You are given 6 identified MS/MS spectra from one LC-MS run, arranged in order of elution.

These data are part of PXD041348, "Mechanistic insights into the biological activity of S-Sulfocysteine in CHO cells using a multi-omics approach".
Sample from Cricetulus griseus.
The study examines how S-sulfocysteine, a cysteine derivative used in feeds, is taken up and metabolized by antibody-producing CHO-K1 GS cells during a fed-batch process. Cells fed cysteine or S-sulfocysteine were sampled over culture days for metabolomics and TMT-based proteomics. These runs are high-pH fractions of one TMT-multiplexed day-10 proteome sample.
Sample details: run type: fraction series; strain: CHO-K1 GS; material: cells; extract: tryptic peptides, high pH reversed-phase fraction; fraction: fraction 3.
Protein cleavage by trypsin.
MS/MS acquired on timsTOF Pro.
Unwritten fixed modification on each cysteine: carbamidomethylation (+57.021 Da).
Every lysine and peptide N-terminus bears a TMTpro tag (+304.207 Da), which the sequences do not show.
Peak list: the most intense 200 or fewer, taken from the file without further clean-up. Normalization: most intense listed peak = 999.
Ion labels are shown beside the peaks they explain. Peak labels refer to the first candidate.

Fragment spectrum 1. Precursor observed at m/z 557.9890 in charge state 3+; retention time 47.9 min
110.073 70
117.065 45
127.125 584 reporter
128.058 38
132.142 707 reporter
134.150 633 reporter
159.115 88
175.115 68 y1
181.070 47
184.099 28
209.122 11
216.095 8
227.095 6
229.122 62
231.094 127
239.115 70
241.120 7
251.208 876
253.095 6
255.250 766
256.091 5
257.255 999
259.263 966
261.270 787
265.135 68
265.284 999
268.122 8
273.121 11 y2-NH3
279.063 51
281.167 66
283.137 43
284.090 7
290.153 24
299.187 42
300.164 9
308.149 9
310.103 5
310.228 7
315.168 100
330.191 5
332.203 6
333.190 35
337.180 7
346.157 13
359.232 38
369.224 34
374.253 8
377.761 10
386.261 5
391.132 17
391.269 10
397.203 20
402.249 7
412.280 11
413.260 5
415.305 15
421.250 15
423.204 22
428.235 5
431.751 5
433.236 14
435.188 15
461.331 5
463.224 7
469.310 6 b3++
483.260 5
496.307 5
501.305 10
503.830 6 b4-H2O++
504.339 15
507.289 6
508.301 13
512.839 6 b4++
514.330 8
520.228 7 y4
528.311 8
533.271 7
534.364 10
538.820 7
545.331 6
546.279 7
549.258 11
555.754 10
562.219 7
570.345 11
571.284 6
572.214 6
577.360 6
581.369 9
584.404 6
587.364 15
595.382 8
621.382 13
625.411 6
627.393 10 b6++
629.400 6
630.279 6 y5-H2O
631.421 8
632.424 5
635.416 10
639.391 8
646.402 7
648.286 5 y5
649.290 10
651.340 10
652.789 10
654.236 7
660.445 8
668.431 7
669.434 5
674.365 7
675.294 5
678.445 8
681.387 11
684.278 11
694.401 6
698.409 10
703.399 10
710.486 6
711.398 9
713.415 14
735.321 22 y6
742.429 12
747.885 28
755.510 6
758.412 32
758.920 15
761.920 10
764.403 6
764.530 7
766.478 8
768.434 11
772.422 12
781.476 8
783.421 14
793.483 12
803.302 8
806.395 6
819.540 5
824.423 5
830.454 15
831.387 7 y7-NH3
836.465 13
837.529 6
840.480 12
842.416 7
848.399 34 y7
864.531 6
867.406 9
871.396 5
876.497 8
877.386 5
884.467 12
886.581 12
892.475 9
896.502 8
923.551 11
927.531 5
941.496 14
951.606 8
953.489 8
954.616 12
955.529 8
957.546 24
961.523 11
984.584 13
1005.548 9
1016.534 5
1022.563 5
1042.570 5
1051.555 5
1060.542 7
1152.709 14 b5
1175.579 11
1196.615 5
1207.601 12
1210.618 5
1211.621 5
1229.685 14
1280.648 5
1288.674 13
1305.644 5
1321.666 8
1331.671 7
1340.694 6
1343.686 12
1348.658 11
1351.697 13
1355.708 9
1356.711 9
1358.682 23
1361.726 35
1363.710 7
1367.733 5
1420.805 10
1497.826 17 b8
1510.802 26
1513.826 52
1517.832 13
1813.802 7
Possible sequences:
* SKLSQTEDR	good
Elemental formula: C58[13C]14H124N16[15N]4O24; Theoretical neutral mass: 1670.9448 Da; Cleavages seen: 6 of 8; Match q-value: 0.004

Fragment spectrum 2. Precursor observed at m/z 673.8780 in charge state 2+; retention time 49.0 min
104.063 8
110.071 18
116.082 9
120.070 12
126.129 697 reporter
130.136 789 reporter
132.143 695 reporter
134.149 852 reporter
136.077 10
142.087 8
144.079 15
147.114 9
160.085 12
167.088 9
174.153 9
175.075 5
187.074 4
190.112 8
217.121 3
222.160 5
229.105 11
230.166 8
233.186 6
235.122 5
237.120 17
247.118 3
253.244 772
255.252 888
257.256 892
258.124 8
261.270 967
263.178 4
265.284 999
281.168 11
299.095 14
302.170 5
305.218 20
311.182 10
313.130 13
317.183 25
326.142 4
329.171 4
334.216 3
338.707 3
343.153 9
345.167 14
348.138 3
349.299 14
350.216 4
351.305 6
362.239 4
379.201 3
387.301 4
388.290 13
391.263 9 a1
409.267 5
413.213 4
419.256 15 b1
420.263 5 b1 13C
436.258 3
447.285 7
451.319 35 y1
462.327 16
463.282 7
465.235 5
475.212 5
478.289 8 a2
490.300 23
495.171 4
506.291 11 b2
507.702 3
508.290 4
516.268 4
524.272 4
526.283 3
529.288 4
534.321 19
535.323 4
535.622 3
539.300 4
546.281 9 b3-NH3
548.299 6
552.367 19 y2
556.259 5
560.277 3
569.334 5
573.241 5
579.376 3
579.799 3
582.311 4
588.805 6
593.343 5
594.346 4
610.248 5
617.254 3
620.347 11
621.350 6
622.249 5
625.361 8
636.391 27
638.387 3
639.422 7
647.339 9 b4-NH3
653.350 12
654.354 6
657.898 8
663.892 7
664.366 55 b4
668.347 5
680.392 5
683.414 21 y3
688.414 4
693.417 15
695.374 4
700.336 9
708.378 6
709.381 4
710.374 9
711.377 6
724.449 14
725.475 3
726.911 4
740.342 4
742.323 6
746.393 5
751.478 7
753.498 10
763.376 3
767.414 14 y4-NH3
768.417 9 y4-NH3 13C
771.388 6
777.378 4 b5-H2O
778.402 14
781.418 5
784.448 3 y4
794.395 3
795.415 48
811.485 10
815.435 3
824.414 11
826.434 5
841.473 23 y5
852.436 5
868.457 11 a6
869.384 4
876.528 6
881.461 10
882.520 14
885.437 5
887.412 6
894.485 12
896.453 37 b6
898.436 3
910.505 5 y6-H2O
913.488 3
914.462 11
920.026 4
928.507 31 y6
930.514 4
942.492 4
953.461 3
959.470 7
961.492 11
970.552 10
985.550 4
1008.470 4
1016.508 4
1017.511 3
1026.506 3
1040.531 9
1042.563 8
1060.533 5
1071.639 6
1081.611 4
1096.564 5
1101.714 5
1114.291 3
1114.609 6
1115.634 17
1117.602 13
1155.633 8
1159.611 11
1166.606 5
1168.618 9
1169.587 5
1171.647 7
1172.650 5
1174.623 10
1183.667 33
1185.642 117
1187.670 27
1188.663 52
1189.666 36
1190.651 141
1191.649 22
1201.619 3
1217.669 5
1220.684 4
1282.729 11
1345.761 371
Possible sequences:
* NSGTMTK	good
Elemental formula: C44[13C]14H101N11[15N]4O18S; Theoretical neutral mass: 1345.7521 Da; Cleavages seen: 6 of 6; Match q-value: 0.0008; From protein: [F-actin]-monooxygenase MICAL1 (Mical1, A0A9J7JDS3); Protein positions: 886-892

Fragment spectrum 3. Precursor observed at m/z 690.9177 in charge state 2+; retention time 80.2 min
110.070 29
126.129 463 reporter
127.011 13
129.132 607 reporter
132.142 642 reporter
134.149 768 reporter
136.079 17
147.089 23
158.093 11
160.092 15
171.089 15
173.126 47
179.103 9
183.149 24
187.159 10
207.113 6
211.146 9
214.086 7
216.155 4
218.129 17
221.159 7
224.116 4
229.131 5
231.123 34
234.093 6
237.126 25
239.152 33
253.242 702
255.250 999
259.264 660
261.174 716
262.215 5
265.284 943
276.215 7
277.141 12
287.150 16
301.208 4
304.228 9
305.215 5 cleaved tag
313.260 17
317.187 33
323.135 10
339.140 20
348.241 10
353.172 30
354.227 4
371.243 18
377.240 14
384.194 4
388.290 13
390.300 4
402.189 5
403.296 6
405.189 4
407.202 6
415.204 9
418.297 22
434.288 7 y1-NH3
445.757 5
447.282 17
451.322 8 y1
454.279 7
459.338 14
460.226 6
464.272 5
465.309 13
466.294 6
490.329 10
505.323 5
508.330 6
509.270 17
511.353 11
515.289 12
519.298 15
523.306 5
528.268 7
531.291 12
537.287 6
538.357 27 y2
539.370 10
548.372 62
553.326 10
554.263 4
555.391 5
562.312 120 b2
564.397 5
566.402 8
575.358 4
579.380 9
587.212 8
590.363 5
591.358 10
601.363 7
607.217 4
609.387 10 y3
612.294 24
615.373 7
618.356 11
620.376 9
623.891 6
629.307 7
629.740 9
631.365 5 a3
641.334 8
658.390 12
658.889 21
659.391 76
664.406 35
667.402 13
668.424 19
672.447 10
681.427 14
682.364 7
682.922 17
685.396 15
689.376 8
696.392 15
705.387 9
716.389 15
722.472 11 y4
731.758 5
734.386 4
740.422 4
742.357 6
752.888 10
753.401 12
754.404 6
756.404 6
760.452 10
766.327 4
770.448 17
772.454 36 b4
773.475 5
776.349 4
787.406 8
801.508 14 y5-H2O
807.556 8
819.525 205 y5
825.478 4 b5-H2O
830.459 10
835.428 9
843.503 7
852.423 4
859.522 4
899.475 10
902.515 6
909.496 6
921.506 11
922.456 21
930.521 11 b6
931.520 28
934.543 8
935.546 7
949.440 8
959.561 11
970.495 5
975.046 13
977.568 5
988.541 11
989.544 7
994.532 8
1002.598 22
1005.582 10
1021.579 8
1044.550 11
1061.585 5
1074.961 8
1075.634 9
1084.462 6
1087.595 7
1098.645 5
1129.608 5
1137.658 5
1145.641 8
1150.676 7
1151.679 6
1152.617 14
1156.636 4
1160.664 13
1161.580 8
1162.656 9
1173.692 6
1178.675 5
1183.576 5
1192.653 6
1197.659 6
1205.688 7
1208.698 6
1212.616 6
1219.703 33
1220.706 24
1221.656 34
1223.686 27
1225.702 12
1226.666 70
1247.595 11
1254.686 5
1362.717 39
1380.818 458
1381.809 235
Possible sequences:
* QEPIASK	good
Elemental formula: C49[13C]14H107N11[15N]4O18; Theoretical neutral mass: 1379.8270 Da; Cleavages seen: 5 of 6; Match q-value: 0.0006

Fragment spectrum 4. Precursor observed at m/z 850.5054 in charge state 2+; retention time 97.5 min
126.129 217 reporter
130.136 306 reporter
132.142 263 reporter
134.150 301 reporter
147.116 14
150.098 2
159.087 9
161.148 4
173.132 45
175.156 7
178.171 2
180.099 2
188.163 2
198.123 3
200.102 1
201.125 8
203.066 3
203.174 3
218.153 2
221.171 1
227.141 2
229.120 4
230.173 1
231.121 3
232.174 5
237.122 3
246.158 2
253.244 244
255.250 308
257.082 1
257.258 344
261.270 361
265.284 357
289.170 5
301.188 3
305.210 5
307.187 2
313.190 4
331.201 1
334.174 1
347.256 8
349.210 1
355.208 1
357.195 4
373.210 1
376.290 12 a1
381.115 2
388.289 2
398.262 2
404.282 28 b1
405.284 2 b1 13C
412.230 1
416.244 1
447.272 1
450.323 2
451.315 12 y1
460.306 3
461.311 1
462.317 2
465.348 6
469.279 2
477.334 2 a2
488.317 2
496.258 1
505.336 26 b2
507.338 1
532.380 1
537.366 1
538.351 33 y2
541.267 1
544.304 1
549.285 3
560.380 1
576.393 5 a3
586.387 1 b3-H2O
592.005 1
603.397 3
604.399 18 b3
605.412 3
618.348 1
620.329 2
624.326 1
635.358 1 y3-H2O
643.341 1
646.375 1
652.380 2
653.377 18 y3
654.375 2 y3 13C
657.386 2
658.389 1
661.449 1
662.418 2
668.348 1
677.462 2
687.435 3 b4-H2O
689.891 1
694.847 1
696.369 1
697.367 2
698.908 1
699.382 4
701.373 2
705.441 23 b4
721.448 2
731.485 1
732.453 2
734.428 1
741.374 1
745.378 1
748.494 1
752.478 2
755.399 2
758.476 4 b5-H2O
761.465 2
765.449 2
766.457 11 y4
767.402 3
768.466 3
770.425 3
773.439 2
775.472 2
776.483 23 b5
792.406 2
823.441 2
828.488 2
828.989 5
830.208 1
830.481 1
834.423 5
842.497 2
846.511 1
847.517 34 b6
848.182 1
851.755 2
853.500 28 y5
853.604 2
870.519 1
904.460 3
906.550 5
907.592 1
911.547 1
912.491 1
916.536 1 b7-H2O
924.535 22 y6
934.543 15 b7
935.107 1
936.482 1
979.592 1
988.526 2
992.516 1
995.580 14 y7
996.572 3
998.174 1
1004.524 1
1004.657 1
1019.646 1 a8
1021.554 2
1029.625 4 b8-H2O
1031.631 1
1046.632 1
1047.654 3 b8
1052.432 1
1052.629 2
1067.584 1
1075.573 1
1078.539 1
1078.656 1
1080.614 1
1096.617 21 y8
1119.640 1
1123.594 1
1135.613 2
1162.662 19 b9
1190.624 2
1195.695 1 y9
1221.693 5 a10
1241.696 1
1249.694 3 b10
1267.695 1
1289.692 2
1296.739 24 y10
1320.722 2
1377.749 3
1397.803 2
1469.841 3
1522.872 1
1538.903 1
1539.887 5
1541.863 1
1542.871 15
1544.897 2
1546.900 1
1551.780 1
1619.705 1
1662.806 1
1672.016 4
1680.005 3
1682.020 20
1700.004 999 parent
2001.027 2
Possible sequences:
* VTVTAASLDSK	good
Elemental formula: C62[13C]14H132N14[15N]4O24; Theoretical neutral mass: 1699.0013 Da; Cleavages seen: 10 of 10; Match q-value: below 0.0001

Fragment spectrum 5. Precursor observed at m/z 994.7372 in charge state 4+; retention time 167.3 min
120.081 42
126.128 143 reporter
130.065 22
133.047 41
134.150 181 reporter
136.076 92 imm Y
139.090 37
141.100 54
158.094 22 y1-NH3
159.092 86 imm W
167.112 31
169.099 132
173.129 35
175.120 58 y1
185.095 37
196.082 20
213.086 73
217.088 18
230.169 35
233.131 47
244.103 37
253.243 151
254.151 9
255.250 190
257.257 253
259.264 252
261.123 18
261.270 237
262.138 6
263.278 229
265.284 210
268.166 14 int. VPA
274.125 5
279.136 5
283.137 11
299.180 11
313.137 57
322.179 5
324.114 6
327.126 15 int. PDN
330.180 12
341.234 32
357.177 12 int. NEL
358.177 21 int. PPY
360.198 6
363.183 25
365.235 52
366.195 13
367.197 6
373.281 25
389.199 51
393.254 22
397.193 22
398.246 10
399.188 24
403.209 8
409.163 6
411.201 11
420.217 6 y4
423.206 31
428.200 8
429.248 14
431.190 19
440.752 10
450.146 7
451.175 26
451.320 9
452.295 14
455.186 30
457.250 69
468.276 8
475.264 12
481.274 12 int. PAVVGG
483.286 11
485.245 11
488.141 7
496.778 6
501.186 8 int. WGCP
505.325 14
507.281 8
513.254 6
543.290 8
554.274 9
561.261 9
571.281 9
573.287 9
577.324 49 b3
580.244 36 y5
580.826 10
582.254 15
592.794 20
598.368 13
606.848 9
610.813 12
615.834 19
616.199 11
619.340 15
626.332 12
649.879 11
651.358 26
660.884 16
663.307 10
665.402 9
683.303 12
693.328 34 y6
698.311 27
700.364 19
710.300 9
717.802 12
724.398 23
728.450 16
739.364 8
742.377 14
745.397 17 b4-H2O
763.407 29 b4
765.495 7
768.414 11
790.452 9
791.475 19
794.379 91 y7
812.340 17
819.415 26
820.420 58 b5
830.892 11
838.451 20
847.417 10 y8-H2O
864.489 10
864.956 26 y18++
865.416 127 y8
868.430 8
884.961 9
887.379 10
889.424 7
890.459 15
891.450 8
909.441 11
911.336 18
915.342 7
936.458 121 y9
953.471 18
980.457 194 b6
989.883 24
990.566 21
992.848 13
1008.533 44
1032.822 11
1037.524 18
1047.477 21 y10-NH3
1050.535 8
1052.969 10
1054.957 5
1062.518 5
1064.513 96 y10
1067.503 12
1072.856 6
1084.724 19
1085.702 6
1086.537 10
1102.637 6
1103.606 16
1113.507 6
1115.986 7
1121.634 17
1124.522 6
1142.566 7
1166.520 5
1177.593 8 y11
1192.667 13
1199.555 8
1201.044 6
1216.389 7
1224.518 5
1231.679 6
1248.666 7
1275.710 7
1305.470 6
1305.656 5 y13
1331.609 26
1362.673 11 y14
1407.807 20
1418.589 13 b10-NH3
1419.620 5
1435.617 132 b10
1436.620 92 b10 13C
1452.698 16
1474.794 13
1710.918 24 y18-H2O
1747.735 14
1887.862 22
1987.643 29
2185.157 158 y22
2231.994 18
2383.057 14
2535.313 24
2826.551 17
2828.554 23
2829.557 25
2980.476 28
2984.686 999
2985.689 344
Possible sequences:
* GSQWGCPDNELENPPYVPAVVGGALQAATICASSR	good
Elemental formula: C165[13C]7H268N46[15N]2O56S2; Theoretical neutral mass: 3974.9216 Da; Cleavages seen: 18 of 34; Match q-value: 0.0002

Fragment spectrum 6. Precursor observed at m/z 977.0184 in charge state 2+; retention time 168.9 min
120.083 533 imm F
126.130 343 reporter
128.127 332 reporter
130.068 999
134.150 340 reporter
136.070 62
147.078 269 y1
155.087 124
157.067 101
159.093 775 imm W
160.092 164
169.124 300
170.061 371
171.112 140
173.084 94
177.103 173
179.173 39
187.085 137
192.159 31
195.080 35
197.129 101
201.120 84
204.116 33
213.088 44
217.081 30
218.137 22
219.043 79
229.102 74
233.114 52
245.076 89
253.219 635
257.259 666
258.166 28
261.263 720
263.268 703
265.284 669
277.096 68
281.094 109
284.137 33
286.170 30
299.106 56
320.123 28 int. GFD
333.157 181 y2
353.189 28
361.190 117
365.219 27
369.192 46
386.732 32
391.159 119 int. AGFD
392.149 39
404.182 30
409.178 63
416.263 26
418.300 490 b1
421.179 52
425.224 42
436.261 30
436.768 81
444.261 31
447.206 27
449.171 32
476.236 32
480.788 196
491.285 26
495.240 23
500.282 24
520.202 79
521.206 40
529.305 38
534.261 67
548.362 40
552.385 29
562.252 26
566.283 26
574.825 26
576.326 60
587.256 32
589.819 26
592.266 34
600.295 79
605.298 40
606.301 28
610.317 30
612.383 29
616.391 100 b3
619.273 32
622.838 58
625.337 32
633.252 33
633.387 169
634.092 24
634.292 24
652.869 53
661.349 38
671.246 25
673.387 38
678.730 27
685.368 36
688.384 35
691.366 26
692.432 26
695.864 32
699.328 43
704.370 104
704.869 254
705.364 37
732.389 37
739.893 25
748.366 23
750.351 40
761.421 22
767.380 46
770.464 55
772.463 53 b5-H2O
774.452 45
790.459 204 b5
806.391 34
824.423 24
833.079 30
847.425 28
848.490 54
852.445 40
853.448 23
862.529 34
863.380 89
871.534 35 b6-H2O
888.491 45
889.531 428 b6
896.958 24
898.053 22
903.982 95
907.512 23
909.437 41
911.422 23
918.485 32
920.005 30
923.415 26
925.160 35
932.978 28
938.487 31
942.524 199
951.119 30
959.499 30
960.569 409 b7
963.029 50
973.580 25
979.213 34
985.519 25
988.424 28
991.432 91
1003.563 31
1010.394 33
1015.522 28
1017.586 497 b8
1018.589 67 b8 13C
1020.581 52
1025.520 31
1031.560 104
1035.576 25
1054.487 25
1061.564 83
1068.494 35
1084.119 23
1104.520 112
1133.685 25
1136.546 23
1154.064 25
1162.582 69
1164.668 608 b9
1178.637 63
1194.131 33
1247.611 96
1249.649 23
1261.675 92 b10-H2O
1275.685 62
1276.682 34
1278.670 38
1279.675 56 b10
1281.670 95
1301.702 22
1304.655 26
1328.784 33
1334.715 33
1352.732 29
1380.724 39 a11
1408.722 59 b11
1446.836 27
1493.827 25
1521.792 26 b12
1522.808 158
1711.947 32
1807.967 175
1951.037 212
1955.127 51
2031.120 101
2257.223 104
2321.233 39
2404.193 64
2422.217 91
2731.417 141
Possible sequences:
* IPTSSVAGFDELVWQ	firm
Elemental formula: C84[13C]7H138N18[15N]2O27; Theoretical neutral mass: 1952.0216 Da; Cleavages seen: 12 of 14; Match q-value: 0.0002; From protein: Protein arginine methyltransferase NDUFAF7 (Ndufaf7, A0A9J7GFV5); Protein positions: 446-460
Probably co-isolated: QLSPTEAFPVLVGDMDNSGSLNAQIIHQLSPGLR, 4+, precursor 978.02. Ions: y5 (529.305), b3 (633.387), y8 (907.512), y10 (1133.685), b8 (1178.637), b9 (1275.685), y23 (2422.217), y26 (2731.417)